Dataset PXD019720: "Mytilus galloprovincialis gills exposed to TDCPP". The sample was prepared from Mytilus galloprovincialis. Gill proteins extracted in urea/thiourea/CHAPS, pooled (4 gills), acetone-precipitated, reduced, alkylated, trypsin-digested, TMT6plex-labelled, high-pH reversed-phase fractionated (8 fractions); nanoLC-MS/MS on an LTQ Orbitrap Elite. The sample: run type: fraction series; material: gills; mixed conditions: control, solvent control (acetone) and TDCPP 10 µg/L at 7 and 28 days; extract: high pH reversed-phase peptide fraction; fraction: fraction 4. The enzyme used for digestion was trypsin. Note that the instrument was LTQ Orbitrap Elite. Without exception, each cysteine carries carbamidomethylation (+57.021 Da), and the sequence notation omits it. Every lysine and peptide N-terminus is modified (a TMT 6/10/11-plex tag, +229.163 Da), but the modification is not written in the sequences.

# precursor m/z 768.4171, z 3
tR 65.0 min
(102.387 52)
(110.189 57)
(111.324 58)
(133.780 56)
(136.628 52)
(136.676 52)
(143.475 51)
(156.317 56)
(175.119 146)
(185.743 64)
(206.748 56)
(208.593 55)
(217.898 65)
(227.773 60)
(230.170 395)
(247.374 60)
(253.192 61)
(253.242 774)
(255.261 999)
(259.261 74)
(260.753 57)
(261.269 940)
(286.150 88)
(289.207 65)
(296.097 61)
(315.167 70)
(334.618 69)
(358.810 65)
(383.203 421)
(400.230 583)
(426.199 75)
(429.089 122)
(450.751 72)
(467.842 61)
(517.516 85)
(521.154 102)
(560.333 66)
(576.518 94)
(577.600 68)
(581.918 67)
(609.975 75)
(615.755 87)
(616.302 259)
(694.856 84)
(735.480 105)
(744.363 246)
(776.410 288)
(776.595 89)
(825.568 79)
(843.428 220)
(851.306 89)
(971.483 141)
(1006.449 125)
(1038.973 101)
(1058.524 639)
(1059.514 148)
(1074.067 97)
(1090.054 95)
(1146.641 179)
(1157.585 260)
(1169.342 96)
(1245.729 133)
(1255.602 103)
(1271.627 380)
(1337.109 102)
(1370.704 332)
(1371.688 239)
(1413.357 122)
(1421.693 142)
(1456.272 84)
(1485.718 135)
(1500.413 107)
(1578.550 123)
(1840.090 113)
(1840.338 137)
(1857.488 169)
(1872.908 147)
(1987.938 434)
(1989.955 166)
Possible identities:
1. SGSKDVNVSQVQSEPQR, 0.99
PTMs: only the fixed ones | Elemental formula: C90[13C]8H165N27[15N]2O34 | Bonds covered: 11 of 16 | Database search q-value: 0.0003 | Protein match: Ubiquinol-cytochrome c reductase iron-sulfur subunit (MGAL_10B082079, A0A8B6CGQ6) | Organism: Mytilus galloprovincialis | Observed mass: 2302.229 Da
Labelled peaks: 175.119 -> y1 | 230.170 -> intact tag | 286.150 -> y2-NH3 | 289.207 -> a1 | 315.167 -> internal VSQ | 383.203 -> y3-NH3 | 400.230 -> y3 | 616.302 -> y5 | 744.363 -> y6 | 843.428 -> y7 | 971.483 -> y8 | 1058.524 -> y9 | 1146.641 -> b7 | 1157.585 -> y10 | 1245.729 -> b8 | 1271.627 -> y11 | 1370.704 -> y12 | 1485.718 -> y13